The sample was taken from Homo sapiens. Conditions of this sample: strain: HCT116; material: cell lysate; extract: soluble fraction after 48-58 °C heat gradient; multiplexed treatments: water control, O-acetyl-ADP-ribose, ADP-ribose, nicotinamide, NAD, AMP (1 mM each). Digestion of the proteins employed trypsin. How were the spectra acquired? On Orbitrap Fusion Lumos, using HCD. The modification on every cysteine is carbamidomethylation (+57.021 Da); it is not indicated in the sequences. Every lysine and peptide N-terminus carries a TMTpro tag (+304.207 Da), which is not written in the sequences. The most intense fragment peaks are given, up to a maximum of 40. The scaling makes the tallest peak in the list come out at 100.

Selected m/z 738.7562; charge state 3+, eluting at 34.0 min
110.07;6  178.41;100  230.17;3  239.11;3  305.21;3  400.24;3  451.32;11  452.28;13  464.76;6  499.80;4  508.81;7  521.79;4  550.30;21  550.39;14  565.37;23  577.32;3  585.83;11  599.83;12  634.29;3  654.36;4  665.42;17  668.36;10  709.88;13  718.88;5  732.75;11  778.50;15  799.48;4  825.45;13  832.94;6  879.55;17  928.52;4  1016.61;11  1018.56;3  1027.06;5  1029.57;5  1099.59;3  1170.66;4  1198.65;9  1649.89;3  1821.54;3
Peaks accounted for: y1 +K (451.32) | y2 +V (550.39) | y3 +D (665.42) | y4 +I (778.50) | y5 +T (879.55) | y6 +H (1016.61) | y6^2 (508.81) | y12 (1649.89) | y12^2 (825.45) | b1 +F (452.28) | b2 +I (565.37) | b4 +PH (799.48) | b4^2 (400.24) | b5 +E (928.52) | b5^2 (464.76) | b6^2 +N (521.79) | b7 +G (1099.59) | b7^2 (550.30) | b8 +V (1198.65) | b8^2 (599.83) | b9^2 +H (668.36) | b10^2 +T (718.88) | b12^2 +ID (832.94) | y6-18^2 (499.80) | b10-18^2 (709.88) | a8 (1170.66) | p-18^3 (732.75) | int(HT) (239.11) | int(PHENGV) (634.29) | immonium H (110.07) | cleaved tag (305.21)
Suggested sequence: FIPHENGVHTIDVK
Confidence: almost certain
Modifications: only the fixed ones
Formula: C89[13C]14H162N22[15N]4O27
Monoisotopic mass: 2213.2454 Da
Precursor error: +0.6 ppm
Matched intensity: 67%
Bond coverage: 12 of 13
Taxon: Homo sapiens
Order not shown by the fragments: P3-H4